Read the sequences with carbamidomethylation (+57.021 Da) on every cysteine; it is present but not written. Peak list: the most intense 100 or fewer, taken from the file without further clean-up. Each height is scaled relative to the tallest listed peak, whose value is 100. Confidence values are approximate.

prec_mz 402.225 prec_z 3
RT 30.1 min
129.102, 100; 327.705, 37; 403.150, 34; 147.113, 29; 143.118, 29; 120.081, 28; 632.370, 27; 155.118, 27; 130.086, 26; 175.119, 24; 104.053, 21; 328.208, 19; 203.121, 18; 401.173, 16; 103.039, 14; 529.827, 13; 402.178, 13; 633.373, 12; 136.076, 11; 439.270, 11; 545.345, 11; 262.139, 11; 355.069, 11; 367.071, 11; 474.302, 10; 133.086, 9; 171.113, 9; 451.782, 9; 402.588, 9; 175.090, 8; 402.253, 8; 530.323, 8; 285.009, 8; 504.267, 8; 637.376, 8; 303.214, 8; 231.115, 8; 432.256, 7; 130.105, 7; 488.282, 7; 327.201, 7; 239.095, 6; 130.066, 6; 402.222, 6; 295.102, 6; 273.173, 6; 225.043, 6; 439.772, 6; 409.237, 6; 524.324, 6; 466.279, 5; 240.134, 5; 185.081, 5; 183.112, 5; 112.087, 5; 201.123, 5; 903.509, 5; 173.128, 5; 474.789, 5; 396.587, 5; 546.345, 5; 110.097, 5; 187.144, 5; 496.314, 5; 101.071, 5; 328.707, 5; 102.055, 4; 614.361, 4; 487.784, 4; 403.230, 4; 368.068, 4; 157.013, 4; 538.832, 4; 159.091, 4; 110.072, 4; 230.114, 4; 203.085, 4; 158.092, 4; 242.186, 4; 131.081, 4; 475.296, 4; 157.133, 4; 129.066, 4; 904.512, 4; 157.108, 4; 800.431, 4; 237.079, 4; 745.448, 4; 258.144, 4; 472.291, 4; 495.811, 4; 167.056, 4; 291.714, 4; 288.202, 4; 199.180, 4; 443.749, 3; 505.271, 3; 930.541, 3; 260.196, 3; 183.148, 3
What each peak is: 147.11: y1, 262.14: y2, 504.27: y4, 632.37: y5, 745.45: y6, 903.51: y8, 487.78: y9++, 231.12: b2, 129.10: y1-H2O, 130.09: y1-NH3, 614.36: y5-H2O, 443.75: y8-NH3++, 203.12: a2, 230.11: int. AGT, 102.06: immonium E, 104.05: immonium M, 130.11: y1-H2O M+1, 505.27: y4 M+1, 633.37: y5 M+1, 904.51: y8 M+1
Interpretation: VMAGTLKLEDK, probability 0.99
Monoisotopic mass: 1203.6533 Da
Protein match: Pescadillo homolog (PES1, O00541)
Location: 511-521
Precursor neutral mass: 1203.653 Da

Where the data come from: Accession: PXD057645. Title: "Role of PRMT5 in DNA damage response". Sample: Homo sapiens. The sample was digested using trypsin. The mass spectrometer used was Orbitrap Exploris 240, with HCD as the fragmentation method.